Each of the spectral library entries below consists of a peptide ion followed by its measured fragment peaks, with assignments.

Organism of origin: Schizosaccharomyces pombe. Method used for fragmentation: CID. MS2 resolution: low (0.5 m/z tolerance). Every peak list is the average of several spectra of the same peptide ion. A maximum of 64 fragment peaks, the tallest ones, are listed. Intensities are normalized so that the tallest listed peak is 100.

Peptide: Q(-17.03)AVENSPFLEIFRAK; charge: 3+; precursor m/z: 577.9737
229.20|5
244.10|2
254.20|7 (a(3))
282.20|10 (b(3))
283.50|1
343.30|3
382.30|2
383.30|1
411.30|5 (b(4))
472.60|7
473.40|1
478.30|2
479.40|1
480.30|1
484.60|1
500.20|2
505.60|5
511.60|22
512.40|2
517.40|32 (y(13)(3+))
521.30|2
525.20|4 (b(5))
534.20|2
549.00|1
595.60|1
604.60|90 (y(10)(2+))
605.40|6
606.40|1
612.20|3 (b(6))
631.50|1
634.00|2
652.70|24 (y(11)-H2O(2+) or y(11)-NH3(2+))
653.50|8
661.60|100 (y(11)(2+))
662.40|8
666.70|2
689.20|1
700.20|1
708.50|10
709.40|3
717.30|41
717.90|13
718.80|1
726.20|90 (y(12)(2+))
727.00|7
761.60|2
763.60|1
767.00|1
775.70|5 (y(13)(2+))
786.60|1
839.70|1
876.70|2
Chance of being right: 99%